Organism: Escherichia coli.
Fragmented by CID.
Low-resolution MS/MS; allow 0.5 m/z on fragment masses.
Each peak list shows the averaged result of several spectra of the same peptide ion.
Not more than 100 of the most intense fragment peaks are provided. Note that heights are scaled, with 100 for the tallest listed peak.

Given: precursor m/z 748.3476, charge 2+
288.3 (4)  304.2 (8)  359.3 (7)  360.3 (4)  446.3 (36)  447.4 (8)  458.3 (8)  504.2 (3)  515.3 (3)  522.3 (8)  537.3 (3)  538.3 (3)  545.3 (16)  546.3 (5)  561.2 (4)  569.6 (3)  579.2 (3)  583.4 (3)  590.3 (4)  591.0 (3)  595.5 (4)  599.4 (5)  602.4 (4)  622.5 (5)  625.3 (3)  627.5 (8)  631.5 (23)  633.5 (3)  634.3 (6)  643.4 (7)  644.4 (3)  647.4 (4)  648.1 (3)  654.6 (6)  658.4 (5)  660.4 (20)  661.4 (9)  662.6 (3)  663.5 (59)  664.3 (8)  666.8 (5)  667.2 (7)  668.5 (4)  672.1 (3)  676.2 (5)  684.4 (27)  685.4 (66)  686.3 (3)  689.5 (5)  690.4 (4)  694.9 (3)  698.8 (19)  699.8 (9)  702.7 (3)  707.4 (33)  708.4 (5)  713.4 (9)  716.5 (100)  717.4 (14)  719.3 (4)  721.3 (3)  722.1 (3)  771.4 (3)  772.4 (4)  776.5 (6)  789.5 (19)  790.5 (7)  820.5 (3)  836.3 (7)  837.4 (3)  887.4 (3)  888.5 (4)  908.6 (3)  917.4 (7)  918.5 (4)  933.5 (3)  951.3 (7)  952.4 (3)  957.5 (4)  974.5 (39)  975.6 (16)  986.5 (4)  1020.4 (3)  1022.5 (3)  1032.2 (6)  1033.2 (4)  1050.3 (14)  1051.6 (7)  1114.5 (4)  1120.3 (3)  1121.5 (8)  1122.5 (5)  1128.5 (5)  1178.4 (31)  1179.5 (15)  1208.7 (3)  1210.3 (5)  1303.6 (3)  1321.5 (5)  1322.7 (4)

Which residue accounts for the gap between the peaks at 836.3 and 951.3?
The gap amounts to 115.0; the matching residue is aspartate (D) at residue mass 115.0.

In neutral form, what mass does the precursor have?
1494.681 Da, i.e. (m/z − 1.00728) × 2.

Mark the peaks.
288.3  y2 +LR
359.3  y3 +A
446.3  y4 +S
545.3  y5 +V
660.4  y6 +D
789.5  y7 +E
917.4  y8 +Q
974.5  y9 +G
1121.5  y10 +M[+15.9949]
1178.4  y11 +G
663.5  y12²⁺ +M[+15.9949]
698.8  y13²⁺ +A
522.3  b5
579.2  b6 +G
707.4  b7 +Q
836.3  b8 +E
951.3  b9 +D
1050.3  b10 +V
1321.5  b13 +SAL
771.4  y7-H2O
772.4  y7-NH3
957.5  y9-NH3
504.2  b5-H2O
561.2  b6-H2O
1303.6  b13-H2O
447.4  y4+i
546.3  y5+i
661.4  y6+i
708.4  b7+i
790.5  y7+i
837.4  b8+i
918.5  y8+i
952.4  b9+i
975.6  y9+i
1122.5  y10+i
1179.5  y11+i
1322.7  b13+i

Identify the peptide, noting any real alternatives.
1. VAM[+15.9949]GM[+15.9949]GQEDVSALR [very high, 99%]

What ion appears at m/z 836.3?
Peak at m/z 836.3, assigned b8: the first 8 residues (VAMGMGQE), charge 1+.

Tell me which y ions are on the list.
y2, y3, y4, y5, y6, y7, y8, y9, y10, y11, y12 and y13.

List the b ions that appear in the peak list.
b5, b6, b7, b8, b9, b10 and b13.